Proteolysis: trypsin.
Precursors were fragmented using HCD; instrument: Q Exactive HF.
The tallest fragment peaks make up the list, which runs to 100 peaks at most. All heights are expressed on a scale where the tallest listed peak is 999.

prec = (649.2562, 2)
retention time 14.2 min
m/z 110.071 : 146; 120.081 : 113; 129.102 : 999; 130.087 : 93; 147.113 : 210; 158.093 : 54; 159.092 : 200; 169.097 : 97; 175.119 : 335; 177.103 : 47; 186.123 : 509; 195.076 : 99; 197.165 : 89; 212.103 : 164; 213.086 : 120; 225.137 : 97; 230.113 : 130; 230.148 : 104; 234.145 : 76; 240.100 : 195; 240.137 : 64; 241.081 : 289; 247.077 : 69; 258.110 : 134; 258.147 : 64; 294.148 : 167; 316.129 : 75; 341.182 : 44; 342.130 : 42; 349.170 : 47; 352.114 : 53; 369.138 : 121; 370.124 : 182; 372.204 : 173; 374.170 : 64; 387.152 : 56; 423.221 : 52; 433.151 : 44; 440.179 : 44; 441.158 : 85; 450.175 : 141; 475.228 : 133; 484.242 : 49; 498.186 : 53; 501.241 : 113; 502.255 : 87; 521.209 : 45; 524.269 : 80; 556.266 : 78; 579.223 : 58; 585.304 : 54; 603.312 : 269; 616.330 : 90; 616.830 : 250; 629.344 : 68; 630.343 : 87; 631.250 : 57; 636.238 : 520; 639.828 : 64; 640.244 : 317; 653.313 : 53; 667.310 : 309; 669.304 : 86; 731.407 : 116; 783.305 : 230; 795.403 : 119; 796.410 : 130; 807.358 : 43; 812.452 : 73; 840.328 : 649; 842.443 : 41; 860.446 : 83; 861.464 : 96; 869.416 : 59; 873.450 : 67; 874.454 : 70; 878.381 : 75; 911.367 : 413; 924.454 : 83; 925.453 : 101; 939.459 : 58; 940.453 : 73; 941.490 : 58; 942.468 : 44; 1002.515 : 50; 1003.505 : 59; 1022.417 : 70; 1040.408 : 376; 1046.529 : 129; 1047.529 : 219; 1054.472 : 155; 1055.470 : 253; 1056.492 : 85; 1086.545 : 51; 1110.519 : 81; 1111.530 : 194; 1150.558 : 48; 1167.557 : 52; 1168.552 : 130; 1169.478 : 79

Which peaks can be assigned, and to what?
840.328: y7
636.238: y5
911.367: y8
1040.408: y9
175.119: y1
241.081: b2-NH3
783.305: y6
240.100: b2-H2O
370.124: b3-NH3
450.175: y3
258.110: b2
230.113: a2
369.138: b3-H2O
120.081: F immonium
441.158: b4-NH3
579.223: y4
387.152: b3
158.093: y1-NH3
498.186: b5-NH3
433.151: y3-NH3
440.179: b4-H2O

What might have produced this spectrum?
* QEEAGFGEC[Carbamidomethyl]DR | 99%